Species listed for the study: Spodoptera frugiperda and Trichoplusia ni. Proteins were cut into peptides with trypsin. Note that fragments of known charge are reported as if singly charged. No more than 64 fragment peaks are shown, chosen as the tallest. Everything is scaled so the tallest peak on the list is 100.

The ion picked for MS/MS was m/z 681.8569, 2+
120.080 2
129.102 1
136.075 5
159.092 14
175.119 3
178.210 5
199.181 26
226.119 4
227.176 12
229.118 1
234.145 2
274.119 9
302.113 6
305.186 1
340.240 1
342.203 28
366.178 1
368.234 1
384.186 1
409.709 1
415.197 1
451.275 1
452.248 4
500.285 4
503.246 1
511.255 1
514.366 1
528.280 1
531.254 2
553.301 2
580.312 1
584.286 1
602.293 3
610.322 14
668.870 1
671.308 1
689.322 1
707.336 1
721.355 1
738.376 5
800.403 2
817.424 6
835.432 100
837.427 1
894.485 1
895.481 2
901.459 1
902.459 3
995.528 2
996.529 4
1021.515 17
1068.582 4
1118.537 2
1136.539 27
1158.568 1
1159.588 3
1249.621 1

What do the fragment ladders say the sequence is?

Precursor at m/z 681.8569 and 2+, hence neutral mass 1361.699 Da.

For the y series, read from the C-terminus and start from water plus a proton (19.018):
y2 234.145: +215.127 = a gap (could be K + S, in either order)
y3 305.186: +71.041 = A
y4 452.248: +147.062 = F
y5 553.301: +101.053 = T
y6 610.322: +57.021 = G
y7 738.376: +128.054 = Q
y8 835.432: +97.056 = P
y9 1021.515: +186.083 = W
y10 1136.539: +115.024 = D
y11 1249.621: +113.082 = L/I
How far from the last y ion to MH+? 113.09 = L/I

b ladder, read from the N-terminal end, beginning with a proton (1.007):
b2 227.176: +226.169 = a mass that would fit L/I + L/I
b3 342.203: +115.027 = D
b4 528.280: +186.077 = W

So far the sequence reads LLDWPQGTFA[215.127 Da], with masses in place of the unread parts. Mass does not tell L from I, so L stands for either.

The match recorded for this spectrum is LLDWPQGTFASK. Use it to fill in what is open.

The gap of 215.127 is SK, calculated 215.127.
The peptide's calculated mass is 1361.698 Da.

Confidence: 99%
Matched peaks:
234.145	y2
305.186	y3
452.248	y4
553.301	y5
610.322	y6
738.376	y7
835.432	y8
1021.515	y9
511.255	y9(2+)
1136.539	y10
1249.621	y11
227.176	b2
342.203	b3
528.280	b4
129.102	y1-H2O
721.355	y7-NH3
817.424	y8-H2O
409.709	y8-NH3(2+)
1118.537	y10-H2O
199.181	a2
500.285	a4
226.119	internal PQ
229.118	internal LD
274.119	internal DW-CO
302.113	internal DW
384.186	internal PQGT
415.197	internal LDW
531.254	internal PQGTF
602.293	internal PQGTFA
120.080	imm. F
159.092	imm. W